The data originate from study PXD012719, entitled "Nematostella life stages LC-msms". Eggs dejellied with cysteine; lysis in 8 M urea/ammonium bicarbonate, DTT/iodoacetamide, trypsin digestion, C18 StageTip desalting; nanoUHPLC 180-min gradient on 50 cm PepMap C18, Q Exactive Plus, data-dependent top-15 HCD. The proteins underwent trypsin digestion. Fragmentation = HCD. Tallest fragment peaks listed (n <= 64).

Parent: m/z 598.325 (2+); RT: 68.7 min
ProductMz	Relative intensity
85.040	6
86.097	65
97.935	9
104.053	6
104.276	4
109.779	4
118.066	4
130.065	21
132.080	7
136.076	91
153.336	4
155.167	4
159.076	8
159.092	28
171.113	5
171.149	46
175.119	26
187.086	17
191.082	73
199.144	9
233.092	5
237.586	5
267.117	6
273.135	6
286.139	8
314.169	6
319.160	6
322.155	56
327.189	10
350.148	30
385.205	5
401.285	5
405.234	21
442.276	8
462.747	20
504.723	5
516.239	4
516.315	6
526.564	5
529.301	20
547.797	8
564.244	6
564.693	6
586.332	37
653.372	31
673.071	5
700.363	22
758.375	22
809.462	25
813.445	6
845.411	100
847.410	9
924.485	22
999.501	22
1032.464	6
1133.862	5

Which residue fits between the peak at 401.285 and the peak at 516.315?
The step is 115.030; aspartate (D) has residue mass 115.027 and matches it.

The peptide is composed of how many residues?
The peptide is 11 residues long.

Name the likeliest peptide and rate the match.
TGIDGVHDILR - 99%

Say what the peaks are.
175.119 = y1 +R; 401.285 = y3 +IL; 516.315 = y4 +D; 653.372 = y5 +H; 327.189 = y5 2+; 809.462 = y7 +GV; 405.234 = y7 2+; 924.485 = y8 +D; 462.747 = y8 2+; 547.797 = y10 2+ +GI; 159.076 = b2 +TG; 286.139 = int(GID); 385.205 = int(IDGV); 86.097 = Imm-L/I

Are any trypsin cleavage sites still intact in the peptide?
None were missed.

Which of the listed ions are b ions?
b2.

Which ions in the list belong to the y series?
y1, y3, y4, y5, y7, y8 and y10.